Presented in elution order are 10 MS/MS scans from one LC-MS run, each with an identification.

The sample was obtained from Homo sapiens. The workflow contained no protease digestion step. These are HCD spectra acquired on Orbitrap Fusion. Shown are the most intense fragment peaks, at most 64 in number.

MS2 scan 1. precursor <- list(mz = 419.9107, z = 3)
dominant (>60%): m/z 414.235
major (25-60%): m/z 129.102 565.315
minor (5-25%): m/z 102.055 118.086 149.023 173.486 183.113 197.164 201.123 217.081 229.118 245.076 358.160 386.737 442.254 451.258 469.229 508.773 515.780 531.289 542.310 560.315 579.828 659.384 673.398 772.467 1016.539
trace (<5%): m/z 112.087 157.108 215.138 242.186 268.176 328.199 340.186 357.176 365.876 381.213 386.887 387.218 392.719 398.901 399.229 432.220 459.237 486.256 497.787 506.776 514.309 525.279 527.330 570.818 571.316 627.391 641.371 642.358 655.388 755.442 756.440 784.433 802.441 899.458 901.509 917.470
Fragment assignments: {"imm E": 102.055, "imm R-NH3": 112.087, "y1": 118.086, "int. DE-CO": 217.081, "y2-H2O": 229.118, "b2": 242.186, "int. DE": 245.076, "b3-NH3": 340.186, "y3-H2O": 357.176, "y3-NH3": 358.160, "y6++": 386.737, "parent-NH3+++": 414.235, "y7-H2O++": 442.254, "y7++": 451.258, "b4-NH3": 469.229, "b4": 486.256, "b8-NH3++": 497.787, "y8++": 508.773, "int. ELKR": 527.330, "y4": 531.289, "y9++": 565.315, "b9++": 570.818, "y5-H2O": 641.371, "y5-NH3": 642.358, "y5": 659.384, "y6-NH3": 755.442, "y6": 772.467, "y7": 901.509, "y8": 1016.539}
Top hit: KLDELKRQEV - very high, 99%

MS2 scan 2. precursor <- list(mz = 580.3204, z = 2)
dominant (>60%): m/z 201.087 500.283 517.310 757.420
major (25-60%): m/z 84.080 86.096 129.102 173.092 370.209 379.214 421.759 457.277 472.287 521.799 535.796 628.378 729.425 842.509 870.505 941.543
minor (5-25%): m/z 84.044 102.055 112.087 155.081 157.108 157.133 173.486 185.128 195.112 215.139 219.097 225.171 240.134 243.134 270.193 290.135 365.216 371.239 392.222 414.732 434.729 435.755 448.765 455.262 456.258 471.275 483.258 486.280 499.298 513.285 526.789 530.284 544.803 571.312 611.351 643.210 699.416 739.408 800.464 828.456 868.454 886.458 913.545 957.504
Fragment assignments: {"imm E-H2O": 84.044, "imm K-NH3": 84.080, "imm L/I": 86.096, "imm E": 102.055, "imm R-NH3": 112.087, "int. LA-CO": 157.133, "int. LA": 185.128, "y2-H2O": 201.087, "int. LT": 215.139, "y2": 219.097, "int. EL": 243.134, "b2": 270.193, "y3": 290.135, "b6-H2O++": 370.209, "b3": 371.239, "b6++": 379.214, "b7++": 435.755, "b8++": 471.275, "a4": 472.287, "b4-NH3": 483.258, "b4": 500.283, "b9-H2O++": 526.789, "b9++": 535.796, "parent-H2O++": 571.312, "b5-NH3": 611.351, "b5": 628.378, "a6": 729.425, "b6-H2O": 739.408, "b6": 757.420, "a7": 842.509, "b7": 870.505, "a8": 913.545, "b8": 941.543}
Top hit: RLTEKELAEA - very high, 99%

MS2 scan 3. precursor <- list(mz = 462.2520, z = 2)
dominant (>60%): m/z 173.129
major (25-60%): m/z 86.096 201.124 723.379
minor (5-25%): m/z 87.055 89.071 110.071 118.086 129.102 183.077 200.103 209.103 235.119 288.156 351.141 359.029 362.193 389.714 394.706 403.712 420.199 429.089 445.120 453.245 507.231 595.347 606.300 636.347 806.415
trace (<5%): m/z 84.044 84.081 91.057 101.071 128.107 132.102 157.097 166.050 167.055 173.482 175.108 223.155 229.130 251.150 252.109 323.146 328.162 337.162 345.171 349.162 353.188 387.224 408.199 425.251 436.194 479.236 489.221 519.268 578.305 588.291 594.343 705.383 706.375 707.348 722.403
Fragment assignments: {"imm L/I": 86.096, "imm N": 87.055, "imm H": 110.071, "y1": 118.086, "a2": 173.129, "b2": 201.124, "int. HA": 209.103, "int. NH": 252.109, "b3": 288.156, "int. NHA": 323.146, "b7-H2O++": 345.171, "int. PNH": 349.162, "y7-H2O++": 353.188, "y7++": 362.193, "b8-H2O++": 394.706, "b8++": 403.712, "int. PNHA": 420.199, "y4": 425.251, "int. SPNH": 436.194, "parent-H2O++": 453.245, "int. PNHAV": 519.268, "y6": 636.347, "b7": 707.348, "y7": 723.379, "b8": 806.415}
Top hit: SLSPNHAVV - very high, 99%

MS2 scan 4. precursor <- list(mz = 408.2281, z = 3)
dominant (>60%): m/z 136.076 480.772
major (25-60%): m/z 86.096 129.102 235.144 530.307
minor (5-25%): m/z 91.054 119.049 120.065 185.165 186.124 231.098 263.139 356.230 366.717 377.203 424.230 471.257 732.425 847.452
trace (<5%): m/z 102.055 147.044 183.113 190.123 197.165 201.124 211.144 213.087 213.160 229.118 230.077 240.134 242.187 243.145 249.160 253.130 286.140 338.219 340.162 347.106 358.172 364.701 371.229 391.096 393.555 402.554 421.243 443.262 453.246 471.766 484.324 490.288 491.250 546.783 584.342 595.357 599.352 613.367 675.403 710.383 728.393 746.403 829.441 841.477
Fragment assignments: {"imm L/I": 86.096, "y1-H2O": 102.055, "y1": 120.065, "imm Y": 136.076, "int. VI-CO": 185.165, "int. GK": 186.124, "int. ID-CO": 201.124, "int. VI": 213.160, "int. ID": 229.118, "int. DGG": 230.077, "y2-H2O": 231.098, "a2": 235.144, "int. KI": 242.187, "int. GGK": 243.145, "b2": 263.139, "int. IDG": 286.140, "int. GGKI": 356.230, "int. DGGK": 358.172, "y7++": 366.717, "int. IKE": 371.229, "y3": 377.203, "parent-NH3+++": 402.554, "y8++": 424.230, "y9-H2O++": 471.766, "y9++": 480.772, "y4": 490.288, "b4": 491.250, "y10++": 530.307, "y6": 675.403, "y7": 732.425, "b8-NH3": 829.441, "y8": 847.452}
Top hit: YVIDGGKIKET - very high, 99%

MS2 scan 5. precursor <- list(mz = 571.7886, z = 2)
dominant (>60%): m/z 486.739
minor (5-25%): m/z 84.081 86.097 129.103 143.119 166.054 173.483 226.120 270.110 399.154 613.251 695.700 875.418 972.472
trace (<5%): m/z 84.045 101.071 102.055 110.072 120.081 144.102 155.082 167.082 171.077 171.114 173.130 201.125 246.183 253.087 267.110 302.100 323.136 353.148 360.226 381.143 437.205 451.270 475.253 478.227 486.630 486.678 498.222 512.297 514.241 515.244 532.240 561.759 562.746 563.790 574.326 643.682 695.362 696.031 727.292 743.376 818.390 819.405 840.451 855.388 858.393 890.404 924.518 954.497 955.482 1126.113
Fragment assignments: {"imm E-H2O": 84.045, "imm K-NH3": 84.081, "imm L/I": 86.097, "imm E": 102.055, "a2": 143.119, "int. PG": 155.082, "b2": 171.114, "y2": 246.183, "int. PGD": 270.110, "int. GDE": 302.100, "y3": 360.226, "int. PGDE": 399.154, "y4": 475.253, "y9-NH3++": 478.227, "y9++": 486.739, "int. PGDEV": 498.222, "y5": 574.326, "int. PGDEVD": 613.251, "y7": 818.390, "y8-NH3": 858.393, "y8": 875.418, "y9": 972.472}
Top hit: GLPGDEVDNKV - very high, 99%

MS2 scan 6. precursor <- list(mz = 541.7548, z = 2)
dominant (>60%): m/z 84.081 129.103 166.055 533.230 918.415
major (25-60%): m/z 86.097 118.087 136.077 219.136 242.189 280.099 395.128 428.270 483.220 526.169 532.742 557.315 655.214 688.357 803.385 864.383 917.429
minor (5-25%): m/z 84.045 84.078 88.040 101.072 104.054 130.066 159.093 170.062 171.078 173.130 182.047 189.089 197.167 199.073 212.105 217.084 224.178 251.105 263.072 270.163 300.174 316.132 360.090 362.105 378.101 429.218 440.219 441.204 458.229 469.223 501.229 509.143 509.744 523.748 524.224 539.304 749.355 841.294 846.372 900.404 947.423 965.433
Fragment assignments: {"imm Q-NH3": 84.045, "imm L/I": 86.097, "imm D": 88.040, "a1": 101.072, "y1": 118.087, "imm Y": 136.077, "b2-H2O": 212.105, "y2": 219.136, "b4-H2O": 440.219, "b4-NH3": 441.204, "b4": 458.229, "b6": 749.355, "b7-H2O": 846.372, "b7": 864.383, "b8-H2O": 947.423, "b8": 965.433}
Top hit: QTIDYQDTV - very high, 99%
Probable co-eluting peptide: KLWEMDNM[+15.9949] [z=2] - y1 166.055, b2 242.189, y2 280.099, y3 395.128, b3 428.270, y4 526.169, b4 557.315, y5 655.214, b5 688.357, b6 803.385, y6 841.294, b7 917.429

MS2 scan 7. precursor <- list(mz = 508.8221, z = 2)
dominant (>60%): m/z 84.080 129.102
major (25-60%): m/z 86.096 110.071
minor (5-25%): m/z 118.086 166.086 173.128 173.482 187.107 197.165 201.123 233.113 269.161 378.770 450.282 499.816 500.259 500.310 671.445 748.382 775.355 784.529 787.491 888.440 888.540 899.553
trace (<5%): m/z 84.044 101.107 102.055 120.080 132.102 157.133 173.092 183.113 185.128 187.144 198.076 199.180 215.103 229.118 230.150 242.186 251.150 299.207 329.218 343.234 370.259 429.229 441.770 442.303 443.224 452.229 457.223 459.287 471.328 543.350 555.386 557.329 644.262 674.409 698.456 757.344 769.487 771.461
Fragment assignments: {"imm K-NH3": 84.080, "imm L/I": 86.096, "a1": 101.107, "y1": 118.086, "y2-H2O": 215.103, "b2": 230.150, "y2": 233.113, "int. IKS": 329.218, "b3": 343.234, "b8-NH3++": 441.770, "int. IKSL": 442.303, "b8++": 450.282, "b4": 471.328, "parent-H2O++": 499.816, "parent-NH3++": 500.310, "b6": 671.445, "y6": 674.409, "y7-H2O": 769.487, "b7": 784.529, "y7": 787.491, "y8": 888.540, "b8": 899.553}
Top hit: KTIKSLLDV - very high, 99%
Probable co-eluting peptide: KIGNFGMHL [z=2] - y1 132.102, b2 242.186, y2 269.161, b3 299.207, y4 457.223, b7 748.382, y7 775.355, y8 888.440

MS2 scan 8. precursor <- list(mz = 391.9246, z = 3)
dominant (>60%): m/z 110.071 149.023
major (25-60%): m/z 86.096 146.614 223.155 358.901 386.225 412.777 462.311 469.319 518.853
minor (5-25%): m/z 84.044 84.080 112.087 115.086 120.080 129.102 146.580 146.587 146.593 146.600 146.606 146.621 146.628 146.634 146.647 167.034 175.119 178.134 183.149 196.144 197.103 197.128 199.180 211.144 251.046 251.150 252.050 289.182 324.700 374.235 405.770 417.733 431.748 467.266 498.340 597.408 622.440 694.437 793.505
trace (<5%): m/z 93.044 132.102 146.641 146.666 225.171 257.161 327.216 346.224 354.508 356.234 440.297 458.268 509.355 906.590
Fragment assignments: {"imm L/I": 86.096, "imm H": 110.071, "imm R-NH3": 112.087, "a2": 223.155, "b2": 251.150, "y2-NH3": 257.161, "b5++": 289.182, "int. LGR": 327.216, "b3-H2O": 346.224, "y7++": 405.770, "int. LLGR": 440.297, "y8++": 462.311, "y9++": 518.853, "y5": 597.408, "y7-NH3": 793.505, "y8-NH3": 906.590}
Top hit: HLLGRPLIRV - high, 90%

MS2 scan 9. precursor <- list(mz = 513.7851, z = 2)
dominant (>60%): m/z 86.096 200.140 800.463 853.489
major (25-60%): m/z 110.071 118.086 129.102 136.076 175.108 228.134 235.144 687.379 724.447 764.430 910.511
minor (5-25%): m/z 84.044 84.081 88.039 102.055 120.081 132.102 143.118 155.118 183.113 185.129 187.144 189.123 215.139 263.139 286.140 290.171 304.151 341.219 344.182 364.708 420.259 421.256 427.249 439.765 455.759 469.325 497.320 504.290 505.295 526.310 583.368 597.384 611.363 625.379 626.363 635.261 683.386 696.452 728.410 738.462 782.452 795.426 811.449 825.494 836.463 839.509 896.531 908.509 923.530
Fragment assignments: {"imm L/I": 86.096, "imm D": 88.039, "imm H": 110.071, "y1": 132.102, "imm Y": 136.076, "a2": 235.144, "b2": 263.139, "y3": 344.182, "int. ALVH": 421.256, "b6": 683.386, "y7": 764.430}
Top hit: YVALVHPDL - high, 90%
Probable co-eluting peptide: NLLRNIEGV [z=2] - y1 118.086, y2 175.108, b2 228.134, y3 304.151, b3 341.219, b4 497.320, b5 611.363, y6 687.379, b6 724.447, y7 800.463, b7 853.489, b8 910.511

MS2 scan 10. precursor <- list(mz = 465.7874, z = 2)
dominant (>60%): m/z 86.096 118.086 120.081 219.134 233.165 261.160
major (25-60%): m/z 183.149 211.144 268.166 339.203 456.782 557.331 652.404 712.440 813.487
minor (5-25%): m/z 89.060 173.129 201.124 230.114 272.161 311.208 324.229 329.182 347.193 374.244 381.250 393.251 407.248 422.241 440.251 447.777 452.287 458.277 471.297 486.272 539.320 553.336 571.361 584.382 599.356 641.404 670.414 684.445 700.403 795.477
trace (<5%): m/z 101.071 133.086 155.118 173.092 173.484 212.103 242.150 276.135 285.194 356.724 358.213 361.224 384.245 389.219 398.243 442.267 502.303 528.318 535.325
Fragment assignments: {"imm L/I": 86.096, "y1": 118.086, "imm F": 120.081, "int. AT": 173.092, "int. LP-CO": 183.149, "y2-H2O": 201.124, "int. LP": 211.144, "int. GAT-H2O": 212.103, "y2": 219.134, "int. GAT": 230.114, "a2": 233.165, "int. IGA": 242.150, "b2": 261.160, "int. PIG": 268.166, "y3-H2O": 272.161, "int. ILP": 324.229, "y4-H2O": 329.182, "int. PIGA": 339.203, "y4": 347.193, "b3": 374.244, "int. LPIG": 381.250, "int. PIGAT": 440.251, "y5-H2O": 442.267, "parent-H2O++": 456.782, "b4": 471.297, "y6-H2O": 539.320, "y6": 557.331, "b5": 584.382, "b6": 641.404, "y7-H2O": 652.404, "y7": 670.414, "a7": 684.445, "b7": 712.440, "b8-H2O": 795.477, "b8": 813.487}
Top hit: FILPIGATV - very high, 99%